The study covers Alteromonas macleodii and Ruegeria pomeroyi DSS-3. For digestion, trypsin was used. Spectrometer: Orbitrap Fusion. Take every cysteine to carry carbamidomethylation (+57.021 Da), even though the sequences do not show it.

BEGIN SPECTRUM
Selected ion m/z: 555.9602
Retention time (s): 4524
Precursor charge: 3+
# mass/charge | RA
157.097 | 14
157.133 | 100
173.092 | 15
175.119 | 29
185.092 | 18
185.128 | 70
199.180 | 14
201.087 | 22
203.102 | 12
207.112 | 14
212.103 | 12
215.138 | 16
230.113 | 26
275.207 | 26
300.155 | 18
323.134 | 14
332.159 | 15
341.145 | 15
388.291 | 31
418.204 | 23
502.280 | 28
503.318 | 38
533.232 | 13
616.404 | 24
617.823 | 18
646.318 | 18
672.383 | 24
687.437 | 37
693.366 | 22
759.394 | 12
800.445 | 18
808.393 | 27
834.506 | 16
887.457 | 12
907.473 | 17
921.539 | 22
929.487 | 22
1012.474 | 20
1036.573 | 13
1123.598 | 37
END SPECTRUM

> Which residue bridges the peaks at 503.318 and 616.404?
Peak-to-peak difference 113.086; matches leucine or isoleucine (L/I), residue mass 113.084.

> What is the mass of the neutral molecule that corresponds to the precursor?
(m/z − 1.00728) × 3 = 1664.859 Da.

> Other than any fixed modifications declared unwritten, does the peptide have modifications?
No, nothing to report.

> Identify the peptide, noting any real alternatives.
LAETQSDSFAIDLKK (99%)

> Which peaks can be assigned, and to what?
a2 = 157.133, internal AE-CO = 173.092, b2 = 185.128, internal AE = 201.087, internal TQ-H2O = 212.103, internal TQ = 230.113, y2 = 275.207, internal AID = 300.155, y3 = 388.291, y4 = 503.318, y5 = 616.404, y11-NH3^2 = 617.823, y6 = 687.437, y7 = 834.506, y8 = 921.539, y9 = 1036.573, y10 = 1123.598
Likely interfering peptide: TTFLIDGEGR, 2+, precursor 554.78. Ions: y1 = 175.119, b2 = 203.102, y4 = 418.204, y5 = 533.232, y6 = 646.318, y7 = 759.394